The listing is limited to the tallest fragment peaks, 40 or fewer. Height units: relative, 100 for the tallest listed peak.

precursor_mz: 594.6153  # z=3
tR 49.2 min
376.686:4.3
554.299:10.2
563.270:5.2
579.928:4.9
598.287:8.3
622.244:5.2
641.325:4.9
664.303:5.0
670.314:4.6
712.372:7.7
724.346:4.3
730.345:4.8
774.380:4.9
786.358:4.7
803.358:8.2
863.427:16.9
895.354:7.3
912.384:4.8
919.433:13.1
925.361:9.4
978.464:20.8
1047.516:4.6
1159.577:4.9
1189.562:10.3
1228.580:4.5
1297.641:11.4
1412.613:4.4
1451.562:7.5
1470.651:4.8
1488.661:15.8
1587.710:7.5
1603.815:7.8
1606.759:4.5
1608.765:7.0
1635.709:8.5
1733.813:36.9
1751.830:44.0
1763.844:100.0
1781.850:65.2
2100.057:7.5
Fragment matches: 554.299 y4, 641.325 y5 +S, 919.433 y7 +DY, 1047.516 y8 +K, 622.244 b5, 863.427 b7 +IK, 978.464 b8 +D, 1488.661 b12, 1635.709 b13 +F, 1470.651 b12-H2O
Proposed sequence: QRPSEIKDYSPYFK + an aluminium ion in place of three protons (+23.958 Da) (site open) [90%]
Taxon: Homo sapiens

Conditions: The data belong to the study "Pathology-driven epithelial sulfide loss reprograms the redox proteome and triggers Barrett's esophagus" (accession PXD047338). Species: Homo sapiens. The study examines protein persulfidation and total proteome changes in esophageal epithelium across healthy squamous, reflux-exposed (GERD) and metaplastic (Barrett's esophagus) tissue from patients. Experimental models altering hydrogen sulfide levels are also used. Recorded for this sample: material: esophageal biopsy. Digestion enzyme: trypsin. Data were collected on timsTOF Pro 2.